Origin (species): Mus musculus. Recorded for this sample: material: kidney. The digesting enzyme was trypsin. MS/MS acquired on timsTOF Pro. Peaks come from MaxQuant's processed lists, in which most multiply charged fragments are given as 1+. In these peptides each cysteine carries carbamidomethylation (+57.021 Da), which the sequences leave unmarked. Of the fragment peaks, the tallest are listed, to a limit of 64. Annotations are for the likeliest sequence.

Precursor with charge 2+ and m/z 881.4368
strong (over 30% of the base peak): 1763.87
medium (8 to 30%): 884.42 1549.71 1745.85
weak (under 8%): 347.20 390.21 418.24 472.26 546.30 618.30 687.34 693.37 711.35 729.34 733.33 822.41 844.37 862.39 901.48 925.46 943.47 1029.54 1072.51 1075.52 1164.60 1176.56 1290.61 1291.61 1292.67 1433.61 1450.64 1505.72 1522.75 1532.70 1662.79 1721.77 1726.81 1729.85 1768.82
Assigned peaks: y3 (390.21) | b4 (472.26) | y5 (618.30) | b6 (687.34) | y6 (733.33) | y7-NH3 (844.37) | b7 (901.48) | b8 (1029.54) | y8 (1075.52) | y9 (1176.56) | y10 (1290.61) | y10 13C (1291.61) | y11-NH3 (1433.61) | y11 (1450.64) | y12-NH3 (1532.70) | y12 (1549.71) | y13 (1662.79)
Plausible peptides:
1) VIVCNTK[hydroxyisobutyryl]QDNNWGK, probability 0.90
Modifications: hydroxyisobutyrylation on K7 | Monoisotopic mass: 1760.8516 Da | Mass error: +4.2 ppm | Cleavages seen: 10 of 13 | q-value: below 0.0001 | From protein: Galectin-3 (Lgals3, P16110)